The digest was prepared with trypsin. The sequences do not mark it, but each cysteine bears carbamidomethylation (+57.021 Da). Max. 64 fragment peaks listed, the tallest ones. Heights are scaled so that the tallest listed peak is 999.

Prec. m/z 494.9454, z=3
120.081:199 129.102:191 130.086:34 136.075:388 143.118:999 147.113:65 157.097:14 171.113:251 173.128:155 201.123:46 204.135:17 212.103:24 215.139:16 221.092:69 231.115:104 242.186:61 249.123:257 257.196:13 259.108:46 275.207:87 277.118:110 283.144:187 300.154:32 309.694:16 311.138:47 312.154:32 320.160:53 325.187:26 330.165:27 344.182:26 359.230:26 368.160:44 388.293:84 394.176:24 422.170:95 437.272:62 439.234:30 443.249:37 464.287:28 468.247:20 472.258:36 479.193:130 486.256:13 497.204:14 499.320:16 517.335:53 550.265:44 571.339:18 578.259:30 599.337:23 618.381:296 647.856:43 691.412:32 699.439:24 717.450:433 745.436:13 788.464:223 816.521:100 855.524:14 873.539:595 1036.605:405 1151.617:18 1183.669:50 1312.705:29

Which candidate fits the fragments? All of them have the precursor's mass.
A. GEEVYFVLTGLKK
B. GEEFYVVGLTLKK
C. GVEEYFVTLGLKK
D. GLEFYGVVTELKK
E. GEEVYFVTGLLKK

Choice D (GLEFYGVVTELKK). How many b and y ions does each candidate match? 3 for A, 3 for B, 5 for C, 16 for D and 3 for E.

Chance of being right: 99%
What each peak is:
  120.081 imm(F)
  129.102 y(1)-H2O
  130.086 y(1)-NH3
  136.075 imm(Y)
  143.118 a(2)
  147.113 y(1)
  157.097 int(GV)
  171.113 b(2)
  173.128 int(VT-CO)
  201.123 int(VT)
  221.092 int(YG)
  242.186 int(LK)
  249.123 int(EF-CO)
  257.196 y(2)-H2O
  259.108 int(EF-H2O)
  275.207 y(2)
  277.118 int(EF)
  283.144 int(FY-CO)
  300.154 b(3)
  309.694 y(5)++
  311.138 int(FY)
  312.154 int(VTE-H2O)
  320.160 int(YGV)
  330.165 int(VTE)
  344.182 int(TEL)
  359.230 y(6)++
  368.160 int(FYG)
  388.293 y(3)
  437.272 y(8)++
  443.249 int(VTEL)
  497.204 int(EFYG)
  499.320 y(4)-H2O
  517.335 y(4)
  618.381 y(5)
  647.856 y(11)-H2O++
  699.439 y(6)-H2O
  717.450 y(6)
  816.521 y(7)
  855.524 y(8)-H2O
  873.539 y(8)
  1036.605 y(9)
  1183.669 y(10)
  1312.705 y(11)